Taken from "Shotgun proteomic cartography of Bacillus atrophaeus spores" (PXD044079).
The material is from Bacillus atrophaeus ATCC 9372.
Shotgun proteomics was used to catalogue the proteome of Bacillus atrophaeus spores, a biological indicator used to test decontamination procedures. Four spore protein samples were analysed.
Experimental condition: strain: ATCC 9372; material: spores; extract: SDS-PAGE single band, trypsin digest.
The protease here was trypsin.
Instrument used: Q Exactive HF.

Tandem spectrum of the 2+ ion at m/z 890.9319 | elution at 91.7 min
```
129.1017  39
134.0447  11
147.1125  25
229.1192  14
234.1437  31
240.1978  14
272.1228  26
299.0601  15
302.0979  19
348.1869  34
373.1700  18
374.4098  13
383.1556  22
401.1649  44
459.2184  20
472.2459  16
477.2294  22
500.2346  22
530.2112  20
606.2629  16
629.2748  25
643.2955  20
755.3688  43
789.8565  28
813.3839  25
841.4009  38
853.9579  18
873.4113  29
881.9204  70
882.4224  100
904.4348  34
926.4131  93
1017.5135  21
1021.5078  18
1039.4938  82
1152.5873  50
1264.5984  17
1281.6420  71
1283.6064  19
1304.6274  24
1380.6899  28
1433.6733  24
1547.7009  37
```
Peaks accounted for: 147.1125 is y1, 234.1437 is y2, 348.1869 is y3, 477.2294 is y4, 926.4131 is y8, 1039.4938 is y9, 1152.5873 is y10, 1281.6420 is y11, 1380.6899 is y12, 755.3688 is y13++, 841.4009 is y15++, 272.1228 is b3, 401.1649 is b4, 500.2346 is b5, 629.2748 is b6, 1304.6274 is b12, 1433.6733 is b13, 1547.7009 is b14, 459.2184 is y4-H2O, 1264.5984 is y11-NH3, 383.1556 is b4-H2O, 129.1017 is a2, 373.1700 is a4, 881.9204 is precursor-H2O++, 882.4224 is precursor-NH3++, 229.1192 is internal EV, 302.0979 is internal GDE
ID: VGDEVEIIGLQEENSK with a sodium ion in place of a proton (+21.982 Da); the site is not settled
Estimated probability: 0.90
Protein match: Elongation factor Tu (tuf, A0ABN3ZL50)
Protein positions: 240-255
Organism: Bacillus atrophaeus
Measured neutral mass: 1779.849 Da